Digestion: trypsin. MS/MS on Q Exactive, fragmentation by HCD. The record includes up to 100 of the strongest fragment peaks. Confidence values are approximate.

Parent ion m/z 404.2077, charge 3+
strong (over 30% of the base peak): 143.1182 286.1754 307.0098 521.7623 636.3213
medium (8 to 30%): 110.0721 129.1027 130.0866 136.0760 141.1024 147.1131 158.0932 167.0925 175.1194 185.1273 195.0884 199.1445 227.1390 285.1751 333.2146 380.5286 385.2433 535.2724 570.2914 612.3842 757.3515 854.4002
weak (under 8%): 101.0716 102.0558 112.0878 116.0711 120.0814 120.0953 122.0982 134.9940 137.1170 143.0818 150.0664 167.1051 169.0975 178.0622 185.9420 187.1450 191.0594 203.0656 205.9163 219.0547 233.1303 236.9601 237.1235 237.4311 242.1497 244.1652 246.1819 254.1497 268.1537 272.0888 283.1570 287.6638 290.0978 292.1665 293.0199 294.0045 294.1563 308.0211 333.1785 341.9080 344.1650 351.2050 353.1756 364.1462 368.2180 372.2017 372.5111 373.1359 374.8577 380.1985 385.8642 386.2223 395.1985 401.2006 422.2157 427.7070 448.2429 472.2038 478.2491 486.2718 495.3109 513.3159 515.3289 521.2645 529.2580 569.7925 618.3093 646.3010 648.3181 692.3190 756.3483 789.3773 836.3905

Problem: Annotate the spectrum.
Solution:
y1	185.13
y2	286.18
y3	401.20
y4	529.26
y5	692.32
y6	789.38
y6^2	395.20
y7^2	478.25
y8^2	521.76
y9^2	570.29
y9^3	380.53
b2	169.10
a2	141.10
immonium Q	101.07
immonium Y	136.08

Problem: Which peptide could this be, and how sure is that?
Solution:
* APSR(+10.01)PYQDTR(+10.01) (0.99)